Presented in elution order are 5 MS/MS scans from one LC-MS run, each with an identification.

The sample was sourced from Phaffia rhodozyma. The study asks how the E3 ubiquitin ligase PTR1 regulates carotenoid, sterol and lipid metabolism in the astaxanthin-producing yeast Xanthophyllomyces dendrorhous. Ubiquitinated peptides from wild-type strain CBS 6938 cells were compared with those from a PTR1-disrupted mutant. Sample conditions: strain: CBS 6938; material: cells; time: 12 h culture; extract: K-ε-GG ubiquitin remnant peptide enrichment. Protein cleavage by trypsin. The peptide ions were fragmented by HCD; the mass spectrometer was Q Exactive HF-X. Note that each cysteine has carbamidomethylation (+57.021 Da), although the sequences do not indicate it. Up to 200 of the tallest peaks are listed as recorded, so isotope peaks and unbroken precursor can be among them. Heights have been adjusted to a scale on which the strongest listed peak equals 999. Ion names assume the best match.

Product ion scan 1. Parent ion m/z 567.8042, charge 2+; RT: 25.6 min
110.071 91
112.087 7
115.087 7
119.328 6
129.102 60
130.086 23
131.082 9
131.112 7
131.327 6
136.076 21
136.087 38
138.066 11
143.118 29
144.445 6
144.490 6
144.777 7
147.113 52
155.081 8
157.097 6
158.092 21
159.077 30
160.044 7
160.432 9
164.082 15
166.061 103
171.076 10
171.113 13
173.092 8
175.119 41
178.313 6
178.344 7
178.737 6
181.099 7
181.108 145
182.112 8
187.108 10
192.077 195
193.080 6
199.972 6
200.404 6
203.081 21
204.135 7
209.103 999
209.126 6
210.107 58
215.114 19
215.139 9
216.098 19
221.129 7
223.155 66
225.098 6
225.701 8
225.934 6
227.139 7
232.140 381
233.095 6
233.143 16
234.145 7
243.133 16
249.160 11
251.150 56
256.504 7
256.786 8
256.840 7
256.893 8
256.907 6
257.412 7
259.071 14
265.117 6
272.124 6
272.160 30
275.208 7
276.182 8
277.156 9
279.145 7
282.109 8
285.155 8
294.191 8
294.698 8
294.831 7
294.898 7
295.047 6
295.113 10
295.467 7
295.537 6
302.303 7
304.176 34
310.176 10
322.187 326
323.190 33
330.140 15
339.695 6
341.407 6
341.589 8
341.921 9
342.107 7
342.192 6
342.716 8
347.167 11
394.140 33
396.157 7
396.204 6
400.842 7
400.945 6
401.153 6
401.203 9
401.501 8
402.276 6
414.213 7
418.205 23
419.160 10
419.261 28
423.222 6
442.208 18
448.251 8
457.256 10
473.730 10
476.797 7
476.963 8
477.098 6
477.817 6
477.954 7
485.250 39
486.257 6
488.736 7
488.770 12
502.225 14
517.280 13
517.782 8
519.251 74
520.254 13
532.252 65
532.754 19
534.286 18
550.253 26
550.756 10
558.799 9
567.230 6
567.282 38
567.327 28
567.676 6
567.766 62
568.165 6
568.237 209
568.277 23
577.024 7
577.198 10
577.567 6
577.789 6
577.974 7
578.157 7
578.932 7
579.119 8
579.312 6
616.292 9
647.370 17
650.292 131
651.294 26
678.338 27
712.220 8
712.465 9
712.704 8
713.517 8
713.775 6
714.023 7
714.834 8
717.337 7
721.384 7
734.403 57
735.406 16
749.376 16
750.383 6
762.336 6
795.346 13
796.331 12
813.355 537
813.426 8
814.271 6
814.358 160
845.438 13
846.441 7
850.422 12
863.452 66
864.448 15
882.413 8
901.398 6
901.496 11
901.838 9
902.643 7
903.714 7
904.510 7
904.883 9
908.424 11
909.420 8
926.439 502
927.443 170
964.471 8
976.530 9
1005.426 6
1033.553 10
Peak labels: 147.113 [y1 +K], 275.208 [y2 +K], 419.261 [y4 +GS], 534.286 [y5 +D], 647.370 [y6 +L], 734.403 [y7 +S], 863.452 [y8 +E], 976.530 [y9 +L], 488.770 [y9++], 1033.553 [y10 +G], 517.280 [y10++], 159.077 [b2 +TG], 272.160 [b3 +L], 401.203 [b4 +E], 129.102 [y1-H2O], 130.086 [y1-NH3], 845.438 [y8-H2O], 423.222 [y8-H2O++], 131.082 [a2], 558.799 [prec-H2O++], 517.782 [y10++ 13C], 735.406 [y7 13C], 846.441 [y8-H2O 13C], 864.448 [y8 13C]
Shortlist:
1. TGLESLDGSKK [0.90]
Modified residues: none
Error: +0.9 ppm
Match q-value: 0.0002
Protein match: rRNA-processing protein EFG1 (A0A0F7SME9)
Taxon: Phaffia rhodozyma
Probably co-isolated: AHIYMTADGR, 2+, precursor 567.77. Ions: 175.119 [y1], 209.103 [b2], 232.140 [y2], 322.187 [b3], 347.167 [y3], 418.205 [y4], 485.250 [b4], 519.251 [y5], 616.292 [b5], 650.292 [y6], 717.337 [b6], 813.355 [y7], 926.439 [y8]

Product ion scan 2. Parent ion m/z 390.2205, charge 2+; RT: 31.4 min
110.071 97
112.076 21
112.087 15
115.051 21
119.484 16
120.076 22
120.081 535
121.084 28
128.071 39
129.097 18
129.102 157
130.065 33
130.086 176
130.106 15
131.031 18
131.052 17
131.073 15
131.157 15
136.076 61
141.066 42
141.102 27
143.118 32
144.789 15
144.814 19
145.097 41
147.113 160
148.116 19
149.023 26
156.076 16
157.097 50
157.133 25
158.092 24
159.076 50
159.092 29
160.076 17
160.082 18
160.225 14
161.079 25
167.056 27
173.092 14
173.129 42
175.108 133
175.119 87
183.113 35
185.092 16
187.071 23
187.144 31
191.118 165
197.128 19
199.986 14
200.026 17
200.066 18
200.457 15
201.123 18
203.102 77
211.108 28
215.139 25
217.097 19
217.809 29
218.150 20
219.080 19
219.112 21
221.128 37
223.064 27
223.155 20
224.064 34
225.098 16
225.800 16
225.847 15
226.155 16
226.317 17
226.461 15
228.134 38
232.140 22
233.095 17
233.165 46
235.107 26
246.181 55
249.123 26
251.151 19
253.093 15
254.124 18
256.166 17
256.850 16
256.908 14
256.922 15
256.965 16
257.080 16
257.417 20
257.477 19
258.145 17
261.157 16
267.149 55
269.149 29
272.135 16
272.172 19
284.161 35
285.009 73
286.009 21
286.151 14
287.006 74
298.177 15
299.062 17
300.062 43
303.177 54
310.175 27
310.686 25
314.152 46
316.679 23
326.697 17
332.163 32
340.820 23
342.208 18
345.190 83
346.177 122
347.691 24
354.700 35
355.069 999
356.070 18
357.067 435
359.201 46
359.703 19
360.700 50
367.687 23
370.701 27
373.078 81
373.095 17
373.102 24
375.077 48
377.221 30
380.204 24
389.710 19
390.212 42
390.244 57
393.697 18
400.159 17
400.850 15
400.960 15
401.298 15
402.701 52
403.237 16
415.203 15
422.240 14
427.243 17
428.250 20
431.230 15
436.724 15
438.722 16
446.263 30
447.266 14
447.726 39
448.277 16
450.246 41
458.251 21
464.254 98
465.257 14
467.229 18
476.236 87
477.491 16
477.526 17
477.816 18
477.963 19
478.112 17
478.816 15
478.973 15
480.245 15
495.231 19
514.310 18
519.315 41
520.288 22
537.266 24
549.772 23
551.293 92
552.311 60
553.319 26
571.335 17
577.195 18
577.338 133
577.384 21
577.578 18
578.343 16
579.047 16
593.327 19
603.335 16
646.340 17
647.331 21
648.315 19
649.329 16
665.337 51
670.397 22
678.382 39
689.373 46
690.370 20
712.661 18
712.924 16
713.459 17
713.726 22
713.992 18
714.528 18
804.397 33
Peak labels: 147.113 [y1 +K], 246.181 [y2 +V], 377.221 [y3 +M], 464.254 [y4 +S], 577.338 [y5 +L], 678.382 [y6 +T], 203.102 [b2 +TT], 129.102 [y1-H2O], 130.086 [y1-NH3], 185.092 [b2-H2O], 298.177 [b3-H2O], 175.108 [a2], 130.106 [y1-H2O 13C], 148.116 [y1 13C], 465.257 [y4 13C], 578.343 [y5 13C]
Shortlist:
1. TTLSMVK [0.90]
Modified residues: none
Error: +0.7 ppm
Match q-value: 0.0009
Protein match: Probable RNA-binding protein 18 (A0A0F7SE44)
Taxon: Phaffia rhodozyma

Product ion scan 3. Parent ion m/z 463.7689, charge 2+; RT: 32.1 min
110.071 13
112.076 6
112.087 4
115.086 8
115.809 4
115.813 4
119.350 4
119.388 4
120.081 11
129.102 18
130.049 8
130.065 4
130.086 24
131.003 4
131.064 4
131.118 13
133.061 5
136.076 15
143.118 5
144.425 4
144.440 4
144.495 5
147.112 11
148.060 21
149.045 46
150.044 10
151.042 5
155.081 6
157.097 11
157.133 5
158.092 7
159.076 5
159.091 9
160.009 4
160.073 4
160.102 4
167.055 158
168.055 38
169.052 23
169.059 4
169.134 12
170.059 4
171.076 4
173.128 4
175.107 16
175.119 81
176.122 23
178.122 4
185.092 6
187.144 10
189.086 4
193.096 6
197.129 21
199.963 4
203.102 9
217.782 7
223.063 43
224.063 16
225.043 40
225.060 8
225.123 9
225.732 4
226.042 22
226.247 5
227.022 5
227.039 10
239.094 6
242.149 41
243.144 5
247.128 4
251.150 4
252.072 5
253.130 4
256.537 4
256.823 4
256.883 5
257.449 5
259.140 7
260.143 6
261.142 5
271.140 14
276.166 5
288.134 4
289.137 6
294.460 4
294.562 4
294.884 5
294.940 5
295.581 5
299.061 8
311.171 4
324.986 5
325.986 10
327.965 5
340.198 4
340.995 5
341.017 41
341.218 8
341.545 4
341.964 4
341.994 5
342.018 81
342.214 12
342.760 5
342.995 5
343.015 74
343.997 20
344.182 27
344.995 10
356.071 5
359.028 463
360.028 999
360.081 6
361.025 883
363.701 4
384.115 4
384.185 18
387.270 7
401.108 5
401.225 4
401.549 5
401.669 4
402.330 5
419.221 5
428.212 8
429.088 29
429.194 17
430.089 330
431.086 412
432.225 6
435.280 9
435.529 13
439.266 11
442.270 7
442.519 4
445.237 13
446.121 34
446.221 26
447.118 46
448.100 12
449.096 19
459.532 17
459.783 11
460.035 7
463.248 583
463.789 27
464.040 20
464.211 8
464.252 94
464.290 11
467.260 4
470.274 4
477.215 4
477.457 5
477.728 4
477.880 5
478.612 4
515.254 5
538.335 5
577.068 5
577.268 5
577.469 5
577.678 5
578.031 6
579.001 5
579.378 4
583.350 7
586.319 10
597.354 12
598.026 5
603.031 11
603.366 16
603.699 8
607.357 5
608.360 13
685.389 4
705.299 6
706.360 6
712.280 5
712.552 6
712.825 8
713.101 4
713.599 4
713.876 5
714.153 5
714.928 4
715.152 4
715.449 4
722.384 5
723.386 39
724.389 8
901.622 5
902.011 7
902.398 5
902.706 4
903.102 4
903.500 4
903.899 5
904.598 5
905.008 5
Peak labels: 148.060 [y1 +E], 247.128 [y2 +V], 344.182 [y3 +P], 586.319 [y4 +K[GG]], 685.389 [y5 +V], 242.149 [b2 +LQ], 341.218 [b3 +V], 583.350 [b4 +K[GG]], 130.049 [y1-H2O], 225.123 [b2-NH3]
Shortlist:
1. LQVK[GG]PVE [0.90]
Modified residues: a diglycine remnant of ubiquitin on K4
Error: -0.0 ppm
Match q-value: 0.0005

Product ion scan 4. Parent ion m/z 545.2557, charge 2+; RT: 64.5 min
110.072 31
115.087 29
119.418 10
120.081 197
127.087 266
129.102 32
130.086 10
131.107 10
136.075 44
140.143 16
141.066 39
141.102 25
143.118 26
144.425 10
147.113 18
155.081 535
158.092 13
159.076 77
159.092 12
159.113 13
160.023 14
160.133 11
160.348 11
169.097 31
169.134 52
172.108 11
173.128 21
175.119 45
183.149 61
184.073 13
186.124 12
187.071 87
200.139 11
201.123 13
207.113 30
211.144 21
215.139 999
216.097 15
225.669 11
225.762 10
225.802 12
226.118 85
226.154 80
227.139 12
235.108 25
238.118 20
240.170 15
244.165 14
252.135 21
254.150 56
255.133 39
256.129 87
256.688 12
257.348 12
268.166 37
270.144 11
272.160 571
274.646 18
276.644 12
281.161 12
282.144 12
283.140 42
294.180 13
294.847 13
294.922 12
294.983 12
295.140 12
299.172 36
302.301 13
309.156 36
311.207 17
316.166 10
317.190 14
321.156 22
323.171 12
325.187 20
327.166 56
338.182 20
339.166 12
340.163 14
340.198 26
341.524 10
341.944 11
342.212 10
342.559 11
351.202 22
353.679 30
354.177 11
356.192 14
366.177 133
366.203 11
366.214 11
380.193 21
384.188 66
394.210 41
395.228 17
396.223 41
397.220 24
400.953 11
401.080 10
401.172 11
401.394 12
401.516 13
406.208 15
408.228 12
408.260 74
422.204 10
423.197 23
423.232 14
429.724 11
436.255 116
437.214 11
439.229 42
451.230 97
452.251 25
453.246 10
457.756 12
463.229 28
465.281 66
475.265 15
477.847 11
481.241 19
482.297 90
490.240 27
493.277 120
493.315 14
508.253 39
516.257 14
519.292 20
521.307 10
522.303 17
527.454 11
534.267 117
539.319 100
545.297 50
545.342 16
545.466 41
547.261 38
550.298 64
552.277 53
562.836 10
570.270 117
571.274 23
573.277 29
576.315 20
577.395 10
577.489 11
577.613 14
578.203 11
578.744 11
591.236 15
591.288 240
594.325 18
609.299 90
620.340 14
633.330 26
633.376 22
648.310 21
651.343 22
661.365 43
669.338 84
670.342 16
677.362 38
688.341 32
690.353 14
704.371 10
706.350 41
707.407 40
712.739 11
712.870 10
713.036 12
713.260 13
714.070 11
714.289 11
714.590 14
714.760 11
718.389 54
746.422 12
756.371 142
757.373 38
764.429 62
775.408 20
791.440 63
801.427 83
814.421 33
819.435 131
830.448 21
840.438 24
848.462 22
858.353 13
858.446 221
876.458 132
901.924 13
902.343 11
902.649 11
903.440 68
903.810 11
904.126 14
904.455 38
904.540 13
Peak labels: 175.119 [y1 +R], 338.182 [y2 +Y], 439.229 [y3 +T], 570.270 [y4 +M], 669.338 [y5 +V], 756.371 [y6 +S], 903.440 [y7 +F], 187.071 [b2 +GE], 158.092 [y1-NH3], 321.156 [y2-NH3], 422.204 [y3-NH3], 159.076 [a2], 120.081 [immonium F], 136.075 [immonium Y], 571.274 [y4 13C], 670.342 [y5 13C], 757.373 [y6 13C]
Shortlist:
1. GEFSVMTYR [0.90]
Modified residues: none
Error: +0.7 ppm
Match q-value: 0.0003
Protein match: Aspartate-trna ligase (A0A0F7SRC0)
Taxon: Phaffia rhodozyma

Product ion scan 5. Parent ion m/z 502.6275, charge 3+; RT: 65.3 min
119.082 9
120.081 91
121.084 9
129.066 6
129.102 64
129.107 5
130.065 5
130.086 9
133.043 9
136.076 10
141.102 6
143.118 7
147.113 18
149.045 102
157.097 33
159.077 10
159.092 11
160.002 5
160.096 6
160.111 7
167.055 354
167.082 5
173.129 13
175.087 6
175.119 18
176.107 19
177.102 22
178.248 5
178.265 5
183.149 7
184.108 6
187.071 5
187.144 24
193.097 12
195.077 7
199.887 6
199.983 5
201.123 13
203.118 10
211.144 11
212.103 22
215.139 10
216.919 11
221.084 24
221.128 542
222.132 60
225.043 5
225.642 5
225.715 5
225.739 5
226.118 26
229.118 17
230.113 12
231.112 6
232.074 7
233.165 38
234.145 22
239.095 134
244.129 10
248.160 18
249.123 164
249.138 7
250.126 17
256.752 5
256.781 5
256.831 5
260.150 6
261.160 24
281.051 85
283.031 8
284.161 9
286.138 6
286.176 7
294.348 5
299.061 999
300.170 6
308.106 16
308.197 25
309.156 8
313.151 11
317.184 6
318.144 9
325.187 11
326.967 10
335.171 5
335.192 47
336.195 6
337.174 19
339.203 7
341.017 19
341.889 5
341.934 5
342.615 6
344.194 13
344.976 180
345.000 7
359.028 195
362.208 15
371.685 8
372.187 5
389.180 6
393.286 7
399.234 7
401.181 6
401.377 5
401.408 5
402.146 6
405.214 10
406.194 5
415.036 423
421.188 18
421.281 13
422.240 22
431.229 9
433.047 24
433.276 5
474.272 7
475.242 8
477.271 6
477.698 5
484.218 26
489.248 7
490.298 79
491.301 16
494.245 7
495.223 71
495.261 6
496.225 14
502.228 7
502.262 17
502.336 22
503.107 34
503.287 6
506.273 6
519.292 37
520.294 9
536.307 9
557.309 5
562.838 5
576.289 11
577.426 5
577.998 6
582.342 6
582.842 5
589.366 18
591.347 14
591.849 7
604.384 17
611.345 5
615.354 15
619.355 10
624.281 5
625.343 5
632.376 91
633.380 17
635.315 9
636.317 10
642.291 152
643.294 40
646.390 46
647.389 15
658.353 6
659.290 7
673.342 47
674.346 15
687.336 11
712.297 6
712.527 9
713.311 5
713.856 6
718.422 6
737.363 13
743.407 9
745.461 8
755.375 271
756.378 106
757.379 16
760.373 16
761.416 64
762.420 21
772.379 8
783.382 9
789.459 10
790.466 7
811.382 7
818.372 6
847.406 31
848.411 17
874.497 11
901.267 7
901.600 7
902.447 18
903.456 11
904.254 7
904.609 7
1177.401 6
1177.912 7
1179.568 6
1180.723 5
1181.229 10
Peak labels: 147.113 [y1 +K], 248.160 [y2 +T], 490.298 [y3 +K[GG]], 589.366 [y4 +V], 646.390 [y5 +G], 761.416 [y6 +D], 874.497 [y7 +L], 591.347 [y10++ +PPL], 211.144 [b2 +LP], 325.187 [b3 +N], 422.240 [b4 +P], 519.292 [b5 +P], 632.376 [b6 +L], 745.461 [b7 +L], 129.102 [y1-H2O], 130.086 [y1-NH3], 743.407 [y6-H2O], 582.342 [y10-H2O++], 405.214 [b4-NH3], 615.354 [b6-NH3], 183.149 [a2], 491.301 [a5], 604.384 [a6], 520.294 [b5 13C], 582.842 [y10-H2O++ 13C], 591.849 [y10++ 13C], 633.380 [b6 13C], 647.389 [y5 13C], 762.420 [y6 13C]
Shortlist:
1. LPNPPLLDGVK[GG]TK [0.90]
Modified residues: a diglycine remnant of ubiquitin on K11
Error: -0.4 ppm
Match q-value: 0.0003
Protein match: Elongation factor 3 (A0A0F7SH72)
Taxon: Phaffia rhodozyma
Probably co-isolated: TFLFCTSK, 2+, precursor 502.25. Ions: 234.145 [y2], 249.123 [b2], 335.192 [y3], 362.208 [b3], 495.223 [y4], 642.291 [y5], 755.375 [y6], 902.447 [y7]